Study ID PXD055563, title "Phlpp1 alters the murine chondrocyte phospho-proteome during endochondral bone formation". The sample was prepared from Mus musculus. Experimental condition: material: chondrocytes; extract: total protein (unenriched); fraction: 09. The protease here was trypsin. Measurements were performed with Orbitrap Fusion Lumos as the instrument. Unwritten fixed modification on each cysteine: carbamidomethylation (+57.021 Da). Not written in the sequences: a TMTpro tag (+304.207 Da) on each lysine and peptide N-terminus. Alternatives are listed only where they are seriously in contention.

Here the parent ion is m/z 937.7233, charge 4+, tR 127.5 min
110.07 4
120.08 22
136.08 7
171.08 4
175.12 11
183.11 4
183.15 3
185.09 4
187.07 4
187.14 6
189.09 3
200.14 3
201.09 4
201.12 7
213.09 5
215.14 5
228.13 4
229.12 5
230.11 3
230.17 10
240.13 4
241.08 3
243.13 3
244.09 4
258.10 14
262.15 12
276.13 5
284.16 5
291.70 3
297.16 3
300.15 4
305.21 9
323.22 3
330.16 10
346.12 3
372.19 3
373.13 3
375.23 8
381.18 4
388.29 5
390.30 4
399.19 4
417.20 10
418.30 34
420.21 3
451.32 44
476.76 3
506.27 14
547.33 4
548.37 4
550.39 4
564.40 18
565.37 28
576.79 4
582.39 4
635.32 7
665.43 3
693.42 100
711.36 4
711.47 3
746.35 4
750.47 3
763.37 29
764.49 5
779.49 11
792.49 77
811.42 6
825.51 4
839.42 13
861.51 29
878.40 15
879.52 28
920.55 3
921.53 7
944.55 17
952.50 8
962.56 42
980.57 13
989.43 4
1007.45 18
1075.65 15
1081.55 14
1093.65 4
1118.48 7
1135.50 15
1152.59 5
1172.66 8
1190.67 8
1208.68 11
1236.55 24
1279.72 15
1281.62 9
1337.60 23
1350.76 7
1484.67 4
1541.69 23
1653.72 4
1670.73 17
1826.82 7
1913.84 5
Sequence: LFQVSTLDAALSGNLSGVEGFTTQEDQEMLSR
Match confidence: 99%
Mods: only the fixed ones; Molecular formula: C155[13C]7H260N40[15N]2O57S; Bond coverage: 26 of 31; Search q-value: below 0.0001; Species: Mus musculus; Residues whose order the peaks leave open: L11-L15, G17-V18
Interpreted peaks: F immonium 120.08, int. ST-H2O 171.08, y1 175.12, int. LS-H2O 183.11, int. DA 187.07, int. TL-CO 187.14, int. ST 189.09, int. QV-CO 200.14, int. LS 201.12, int. TL 215.14, int. QV 228.13, int. LD 229.12, int. TQ 230.11, int. DQ 244.09, y2 262.15, int. FQ 276.13, int. LDA 300.15, cleaved tag 305.21, int. TLD 330.16, int. LSGN 372.19, int. QED 373.13, y3 375.23, a1 390.30, int. STLD 417.20, b1 418.30, y4 506.27, b2 565.37, y5 635.32, a3 665.43, b3 693.42, y6-NH3 746.35, y6 763.37, a4 764.49, b4 792.49, b5-H2O 861.51, y7 878.40, b5 879.52, b6-H2O 962.56, b6 980.57, y8-H2O 989.43, y8 1007.45, b7-H2O 1075.65, b7 1093.65, y9-NH3 1118.48, y9 1135.50, b8-H2O 1190.67, b8 1208.68, y10 1236.55, b9 1279.72, y11 1337.60, b10 1350.76, y12 1484.67, y13 1541.69, y14 1670.73, y16 1826.82, y17 1913.84
Probable co-eluting peptide: YQDQLEAEIEETYANFIK, 3+, precursor 938.16. Ions: y1 451.32, y2 564.40, b3 711.36, y3 711.47, y4 825.51, b4 839.42, b5 952.50, b6 1081.55, b7 1152.59, b8 1281.62